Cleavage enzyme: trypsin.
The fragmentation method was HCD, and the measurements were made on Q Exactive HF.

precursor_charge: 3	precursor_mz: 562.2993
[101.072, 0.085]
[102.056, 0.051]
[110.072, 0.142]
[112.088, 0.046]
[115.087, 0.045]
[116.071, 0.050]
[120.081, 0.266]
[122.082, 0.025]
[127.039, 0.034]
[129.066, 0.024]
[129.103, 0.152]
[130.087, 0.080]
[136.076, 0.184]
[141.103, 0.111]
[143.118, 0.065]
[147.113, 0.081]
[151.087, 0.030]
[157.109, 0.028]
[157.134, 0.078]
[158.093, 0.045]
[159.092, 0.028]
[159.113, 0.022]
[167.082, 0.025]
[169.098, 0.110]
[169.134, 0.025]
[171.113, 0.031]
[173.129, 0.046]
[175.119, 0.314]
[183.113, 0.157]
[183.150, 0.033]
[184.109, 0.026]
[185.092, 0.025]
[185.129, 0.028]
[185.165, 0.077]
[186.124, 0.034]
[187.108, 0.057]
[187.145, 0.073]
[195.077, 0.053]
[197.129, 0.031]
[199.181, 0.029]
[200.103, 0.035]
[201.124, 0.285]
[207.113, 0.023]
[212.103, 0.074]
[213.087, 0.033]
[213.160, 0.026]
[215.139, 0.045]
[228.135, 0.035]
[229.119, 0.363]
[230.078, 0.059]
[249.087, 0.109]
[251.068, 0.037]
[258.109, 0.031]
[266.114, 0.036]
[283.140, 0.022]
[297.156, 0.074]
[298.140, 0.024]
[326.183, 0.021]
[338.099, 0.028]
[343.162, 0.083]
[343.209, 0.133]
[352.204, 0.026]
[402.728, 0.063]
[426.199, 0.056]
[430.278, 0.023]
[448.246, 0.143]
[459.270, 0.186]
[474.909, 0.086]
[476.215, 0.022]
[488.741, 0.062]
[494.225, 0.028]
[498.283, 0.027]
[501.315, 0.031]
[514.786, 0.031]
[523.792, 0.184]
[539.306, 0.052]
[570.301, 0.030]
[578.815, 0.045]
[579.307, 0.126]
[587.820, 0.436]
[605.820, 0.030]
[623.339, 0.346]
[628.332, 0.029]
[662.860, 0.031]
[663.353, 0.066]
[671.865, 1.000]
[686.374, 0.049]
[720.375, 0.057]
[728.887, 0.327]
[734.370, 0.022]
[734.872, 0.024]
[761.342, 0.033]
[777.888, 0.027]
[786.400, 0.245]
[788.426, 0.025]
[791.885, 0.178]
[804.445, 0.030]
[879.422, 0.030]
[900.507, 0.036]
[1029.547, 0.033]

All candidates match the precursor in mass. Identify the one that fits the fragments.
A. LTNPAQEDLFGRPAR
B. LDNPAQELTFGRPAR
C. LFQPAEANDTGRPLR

B, sequence LDNPAQELTFGRPAR.

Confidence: confident
Identified fragments:
mz,ion
101.072,imm(Q)
102.056,imm(E)
112.088,imm(R-NH3)
120.081,imm(F)
141.103,int PA-CO
157.109,y1-H2O
158.093,y1-NH3
169.098,int PA
175.119,y1
184.109,int NP-CO
187.145,int LT-CO
197.129,int LT-H2O
200.103,int AQ
201.124,a2
212.103,int NP
215.139,int LT
229.119,b2
230.078,int DN
258.109,int QE
283.140,int NPA
297.156,int PAQ
326.183,y3-NH3
343.162,b3
343.209,y3
352.204,y6++
402.728,y7++
426.199,int PAQE
448.246,y12+++
459.270,y8++
494.225,b5-NH3
514.786,y9-H2O++
523.792,y9++
539.306,y5-NH3
578.815,y10-H2O++
579.307,y10-NH3++
587.820,y10++
623.339,y11++
662.860,y12-H2O++
663.353,y12-NH3++
671.865,y12++
686.374,y6-NH3
720.375,b13++
728.887,y13++
777.888,y14-NH3++
786.400,y14++
804.445,y7
900.507,y8-NH3
1029.547,y9-NH3